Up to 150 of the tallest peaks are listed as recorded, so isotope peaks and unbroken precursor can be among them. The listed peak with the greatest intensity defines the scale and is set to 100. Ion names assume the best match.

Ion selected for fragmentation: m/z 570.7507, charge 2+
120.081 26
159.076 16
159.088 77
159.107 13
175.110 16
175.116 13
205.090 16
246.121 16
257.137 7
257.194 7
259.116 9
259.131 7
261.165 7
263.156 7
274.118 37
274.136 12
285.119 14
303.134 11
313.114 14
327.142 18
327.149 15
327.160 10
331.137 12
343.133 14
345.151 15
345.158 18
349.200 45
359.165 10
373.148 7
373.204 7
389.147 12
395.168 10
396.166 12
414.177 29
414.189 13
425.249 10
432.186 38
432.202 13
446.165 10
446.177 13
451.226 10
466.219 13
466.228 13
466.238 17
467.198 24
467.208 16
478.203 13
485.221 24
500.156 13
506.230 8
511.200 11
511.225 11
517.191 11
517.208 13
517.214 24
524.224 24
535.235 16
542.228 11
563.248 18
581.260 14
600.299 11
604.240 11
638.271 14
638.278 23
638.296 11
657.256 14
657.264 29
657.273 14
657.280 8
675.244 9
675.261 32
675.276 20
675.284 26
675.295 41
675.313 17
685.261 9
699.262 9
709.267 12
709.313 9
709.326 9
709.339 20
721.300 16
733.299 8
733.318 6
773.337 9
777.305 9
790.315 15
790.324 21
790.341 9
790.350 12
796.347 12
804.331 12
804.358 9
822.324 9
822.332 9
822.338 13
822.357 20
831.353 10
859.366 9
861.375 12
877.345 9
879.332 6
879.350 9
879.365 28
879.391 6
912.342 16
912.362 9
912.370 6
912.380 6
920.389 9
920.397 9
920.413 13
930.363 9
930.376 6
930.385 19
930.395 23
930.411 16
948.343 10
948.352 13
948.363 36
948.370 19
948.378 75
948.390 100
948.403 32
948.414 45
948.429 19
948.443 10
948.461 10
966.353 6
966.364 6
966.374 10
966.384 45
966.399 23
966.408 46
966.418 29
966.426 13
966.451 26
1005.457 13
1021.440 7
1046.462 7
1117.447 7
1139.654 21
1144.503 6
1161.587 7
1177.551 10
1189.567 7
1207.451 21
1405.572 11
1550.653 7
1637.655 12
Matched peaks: Imm-F (120.081), b2 (159.076), y2 (175.110), b3-H2O (327.142), b3 (345.158), b4-H2O (414.177), b4 (432.186), y5 (466.228), b5-H2O (485.221), b6-H2O (542.228), y6-H2O (563.248), y6 (581.260), y7 (638.278), b7-H2O (657.264), b7 (675.276), y8 (709.313), y9 (796.347), b8-H2O (804.331), b8 (822.338), b9-H2O (861.375), b9 (879.365), b10-H2O (948.390), b10 (966.399)
Likeliest peptide: ASWSAGDFGSVG
Confidence in the match: 99%
Modifications: none; Matched intensity: 21%; Bond coverage: 9 of 11; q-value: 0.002; Source protein: Transferrin receptor protein 1 (TFRC, P02786); Order taken from the database: A1-S2, V11-G12

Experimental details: The sample comes from Homo sapiens. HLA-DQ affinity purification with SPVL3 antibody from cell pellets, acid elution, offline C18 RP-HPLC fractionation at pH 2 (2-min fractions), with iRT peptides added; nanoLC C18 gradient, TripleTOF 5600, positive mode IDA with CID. The sample: run type: fraction series; strain: IHW09060; material: HLA-homozygous B lymphoblastoid cells; medium: RPMI with 15% fetal bovine serum and sodium pyruvate; extract: HLA-DQ-bound peptides (SPVL3 antibody affinity eluate); fraction: RP-HPLC fraction 21. Proteolytic digestion was not part of the sample preparation. Instrument = TripleTOF 5600.